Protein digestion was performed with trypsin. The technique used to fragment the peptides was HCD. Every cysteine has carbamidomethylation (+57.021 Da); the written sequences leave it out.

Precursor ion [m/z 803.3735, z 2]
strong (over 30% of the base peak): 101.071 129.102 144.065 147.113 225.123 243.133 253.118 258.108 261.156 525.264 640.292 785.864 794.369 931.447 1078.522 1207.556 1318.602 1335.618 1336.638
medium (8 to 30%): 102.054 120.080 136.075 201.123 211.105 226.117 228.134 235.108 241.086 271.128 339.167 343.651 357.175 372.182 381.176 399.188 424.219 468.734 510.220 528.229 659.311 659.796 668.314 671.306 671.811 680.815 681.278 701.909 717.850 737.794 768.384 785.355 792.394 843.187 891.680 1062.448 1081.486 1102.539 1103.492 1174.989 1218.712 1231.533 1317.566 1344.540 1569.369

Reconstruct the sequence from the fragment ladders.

In neutral form, the 2+ precursor at m/z 803.3735 has a mass of 1604.732 Da.

y series | from C-terminus | start H2O + H+ (19.018):
y1 147.113: +128.095 = K
y2 261.156: +114.043 = N
y3 424.219: +163.063 = Y
y4 525.264: +101.045 = T
y5 640.292: +115.028 = D
y6 768.384: +128.092 = K
y7 931.447: +163.063 = Y
y8 1078.522: +147.075 = F
y9 1207.556: +129.034 = E
y10 1335.618: +128.062 = Q
Difference between MH+ and the last y ion: 270.12 = an open gap

With a proton (1.007) as the starting point, the b ladder from the N-terminus reads:
b(n) 271.128: +270.121 = an open gap
b(n) 399.188: +128.060 = Q
b(n) 528.229: +129.041 = E
b(n) 1081.486: +553.257 = an open gap

Combined: [270.121 Da]QEFYKDTYNK. These steps give only the mass of each gap.

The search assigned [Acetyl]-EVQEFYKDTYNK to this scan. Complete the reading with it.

270.121 = [Acetyl]-EV (calculated 270.122)
Calculated mass 1604.736 Da; observed 1604.732 Da.

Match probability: 0.99
Annotated peaks: 147.113 is y1 +K, 261.156 is y2 +N, 424.219 is y3 +Y, 525.264 is y4 +T, 640.292 is y5 +D, 768.384 is y6 +K, 931.447 is y7 +Y, 1078.522 is y8 +F, 1207.556 is y9 +E, 1335.618 is y10 +Q, 668.314 is y10++, 717.850 is y11++ +V, 271.128 is b2 +[Acetyl]-EV, 399.188 is b3 +Q, 528.229 is b4 +E, 1081.486 is b8, 129.102 is y1-H2O, 1318.602 is y10-NH3, 659.311 is y10-H2O++, 659.796 is y10-NH3++, 253.118 is b2-H2O, 381.176 is b3-H2O, 510.220 is b4-H2O, 144.065 is a1, 243.133 is a2, 794.369 is prec-H2O++, 228.134 is VQ internal, 258.108 is QE internal, 339.167 is VQE-H2O internal, 357.175 is VQE internal, 101.071 is Imm-Q, 102.054 is Imm-E, 120.080 is Imm-F, 136.075 is Imm-Y